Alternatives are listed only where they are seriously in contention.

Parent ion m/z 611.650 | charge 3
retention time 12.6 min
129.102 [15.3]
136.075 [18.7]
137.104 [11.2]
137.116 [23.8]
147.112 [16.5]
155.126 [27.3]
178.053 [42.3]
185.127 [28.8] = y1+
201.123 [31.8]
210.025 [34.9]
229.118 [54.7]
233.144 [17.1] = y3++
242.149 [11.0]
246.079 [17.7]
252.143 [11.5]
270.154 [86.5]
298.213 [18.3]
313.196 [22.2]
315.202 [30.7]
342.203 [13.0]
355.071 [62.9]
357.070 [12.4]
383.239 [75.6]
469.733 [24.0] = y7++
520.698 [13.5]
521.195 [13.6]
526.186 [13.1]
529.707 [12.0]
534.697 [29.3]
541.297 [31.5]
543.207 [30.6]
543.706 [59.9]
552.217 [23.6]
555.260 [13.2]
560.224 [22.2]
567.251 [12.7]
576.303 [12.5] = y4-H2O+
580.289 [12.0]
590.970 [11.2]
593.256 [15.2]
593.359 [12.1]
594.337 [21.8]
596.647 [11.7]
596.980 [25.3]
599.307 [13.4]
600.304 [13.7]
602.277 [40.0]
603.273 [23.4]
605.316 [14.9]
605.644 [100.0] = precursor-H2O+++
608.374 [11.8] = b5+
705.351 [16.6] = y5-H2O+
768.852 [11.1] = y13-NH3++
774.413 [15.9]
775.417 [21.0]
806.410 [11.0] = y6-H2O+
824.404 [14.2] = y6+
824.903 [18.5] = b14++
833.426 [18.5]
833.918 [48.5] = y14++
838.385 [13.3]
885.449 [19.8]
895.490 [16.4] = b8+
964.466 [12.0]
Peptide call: R(+10.01)LQSIGTENTEENR(+10.01)R(+10.01)
Match probability: 40%

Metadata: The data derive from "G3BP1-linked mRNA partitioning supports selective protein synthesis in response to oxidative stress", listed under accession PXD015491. The biological source of the sample is Homo sapiens. Experimental condition: strain: PC-3; material: cells; extract: streptavidin pull-down of APEX-biotinylated proteins; silac mix: light empty-vector APEX control and heavy APEX-G3BP1. The protease here was trypsin. Which instrument and fragmentation? Orbitrap Fusion Lumos and HCD.